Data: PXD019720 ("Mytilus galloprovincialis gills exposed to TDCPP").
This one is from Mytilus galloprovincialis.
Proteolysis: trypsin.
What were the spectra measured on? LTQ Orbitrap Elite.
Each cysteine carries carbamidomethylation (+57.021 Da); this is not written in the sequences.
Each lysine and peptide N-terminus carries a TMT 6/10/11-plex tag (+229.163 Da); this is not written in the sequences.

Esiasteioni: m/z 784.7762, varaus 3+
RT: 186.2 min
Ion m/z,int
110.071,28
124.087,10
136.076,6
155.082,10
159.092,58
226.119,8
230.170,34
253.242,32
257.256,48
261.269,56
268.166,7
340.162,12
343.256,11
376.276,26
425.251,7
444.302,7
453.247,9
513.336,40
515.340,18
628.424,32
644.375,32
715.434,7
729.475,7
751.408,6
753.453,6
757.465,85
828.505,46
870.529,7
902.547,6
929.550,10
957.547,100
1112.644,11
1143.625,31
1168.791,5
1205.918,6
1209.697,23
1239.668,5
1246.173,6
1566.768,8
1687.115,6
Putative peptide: LTAIEAEWPGANILMHK
ID confidence: 0.99
Alternatives: nothing close
Mods: only the fixed ones; Theoretical neutral mass: 2351.3077 Da; Explained intensity: 73%; Bond coverage: 12 of 16; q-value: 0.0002; Species: Mytilus galloprovincialis; Observed mass: 2351.307 Da; Residues the ladder does not order: G10-L14
Assignments: 110.07 (immonium H), 155.08 (internal-PG), 159.09 (immonium W), 226.12 (internal-PGA), 230.17 (intact tag), 340.16 (internal-PGAN), 343.26 (b1), 376.28 (y1), 444.30 (b2), 453.25 (internal-PGANI), 513.34 (y2), 515.34 (b3), 628.42 (b4), 644.38 (y3), 729.48 (a5), 757.47 (b5), 828.51 (b6), 929.55 (a7), 957.55 (b7), 1112.64 (y8), 1143.63 (b8), 1209.70 (y9)